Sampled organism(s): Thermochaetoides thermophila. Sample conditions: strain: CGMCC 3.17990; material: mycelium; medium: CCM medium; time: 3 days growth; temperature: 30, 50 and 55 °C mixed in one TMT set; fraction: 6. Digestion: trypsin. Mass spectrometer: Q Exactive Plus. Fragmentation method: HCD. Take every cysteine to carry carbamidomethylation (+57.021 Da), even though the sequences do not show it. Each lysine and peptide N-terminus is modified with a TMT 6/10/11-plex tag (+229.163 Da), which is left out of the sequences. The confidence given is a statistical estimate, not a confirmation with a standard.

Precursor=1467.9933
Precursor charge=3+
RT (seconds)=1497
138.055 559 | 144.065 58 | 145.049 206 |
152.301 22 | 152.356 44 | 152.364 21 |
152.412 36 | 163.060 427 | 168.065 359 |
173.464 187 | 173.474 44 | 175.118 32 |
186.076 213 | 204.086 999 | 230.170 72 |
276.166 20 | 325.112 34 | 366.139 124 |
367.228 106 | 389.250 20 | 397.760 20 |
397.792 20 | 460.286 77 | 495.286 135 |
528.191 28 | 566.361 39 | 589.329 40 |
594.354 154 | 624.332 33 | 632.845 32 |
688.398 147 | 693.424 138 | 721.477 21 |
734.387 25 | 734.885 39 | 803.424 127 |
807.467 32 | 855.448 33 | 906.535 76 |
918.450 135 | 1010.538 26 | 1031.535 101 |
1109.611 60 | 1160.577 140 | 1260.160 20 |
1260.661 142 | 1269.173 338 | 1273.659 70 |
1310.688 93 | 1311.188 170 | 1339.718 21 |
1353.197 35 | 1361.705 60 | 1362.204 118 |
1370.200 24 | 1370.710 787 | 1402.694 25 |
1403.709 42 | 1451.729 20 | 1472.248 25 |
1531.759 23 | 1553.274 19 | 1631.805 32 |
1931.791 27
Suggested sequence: HQVVN[Glycan:HexNAc2Hex9]VTQEIEIDDVEALTR (highly likely, 90%)
Modifications: an N-glycan of composition HexNAc2Hex9 on N5
Matched intensity: 73%
Bonds covered: 18 of 19
Precursor neutral mass: 4400.958 Da
Explained peaks: {"138.055": "HexNAc fragment", "144.065": "HexNAc fragment", "168.065": "HexNAc-2H2O", "175.118": "y1", "186.076": "HexNAc-H2O", "204.086": "HexNAc", "230.170": "tag ion", "276.166": "y2", "366.139": "HexHexNAc", "367.228": "b1", "389.250": "y3", "460.286": "y4", "495.286": "b2", "528.191": "Hex2HexNAc", "566.361": "a3", "589.329": "y5", "594.354": "b3", "624.332": "b9-NH3(2+)", "632.845": "b9(2+)", "688.398": "y6", "693.424": "b4", "803.424": "y7", "807.467": "b5", "906.535": "b6", "918.450": "y8", "1031.535": "y9", "1160.577": "y10", "1269.173": "Y0(2+)", "1273.659": "y11", "1370.710": "Y1(2+)", "1402.694": "y12", "1403.709": "y12 iso1", "1472.248": "Y2(2+)", "1553.274": "Y3(2+)", "1631.805": "y14"}